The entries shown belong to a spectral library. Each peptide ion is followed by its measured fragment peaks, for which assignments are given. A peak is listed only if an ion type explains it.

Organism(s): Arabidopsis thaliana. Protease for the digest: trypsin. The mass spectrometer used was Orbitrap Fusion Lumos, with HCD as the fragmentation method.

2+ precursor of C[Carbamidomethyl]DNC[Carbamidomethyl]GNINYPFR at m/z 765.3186
120.081: 23 Imm-F
133.043: 40 a1+
136.075: 20 Imm-Y
175.118: 41 y1+
276.065: 23 b2+
390.104: 21 b3+
419.236: 100 y3+
582.301: 25 y4+
696.349: 54 y5+
809.423: 32 y6+
980.493: 66 y8+
1140.534: 23 y9+
Confidence: confident

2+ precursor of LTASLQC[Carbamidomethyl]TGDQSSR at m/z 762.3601
187.145: 19 a2+
197.129: 41 b2-H2O+
215.139: 32 b2+
242.151: 14 int LQ
268.167: 16 b3-H2O+
349.180: 23 y3+
355.200: 40 b4-H2O+
477.244: 57 y4+
510.711: 15 y9-H2O++
649.289: 41 y6+
750.340: 44 y7+
910.371: 100 y8+
1020.418: 19 y9-H2O+
1021.402: 43 y9-NH3+
1038.432: 97 y9+
1151.518: 46 y10+
1238.546: 39 y11+
1309.585: 30 y12+
Confidence: confident

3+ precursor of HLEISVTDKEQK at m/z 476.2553
110.071: 32 Imm-H
129.102: 100 y1-H2O+
130.086: 19 y1-NH3+
147.112: 22 y1+
223.155: 18 a2+
251.150: 27 b2+
258.145: 16 y2-NH3+
362.183: 15 b3-H2O+
380.192: 14 b3+
386.199: 9 y3-H2O+
404.216: 9 y3+
532.308: 15 y4+
562.299: 30 b5-H2O+
580.311: 26 b5+
647.336: 13 y5+
661.368: 12 b6-H2O+
748.387: 29 y6+
Confidence: confident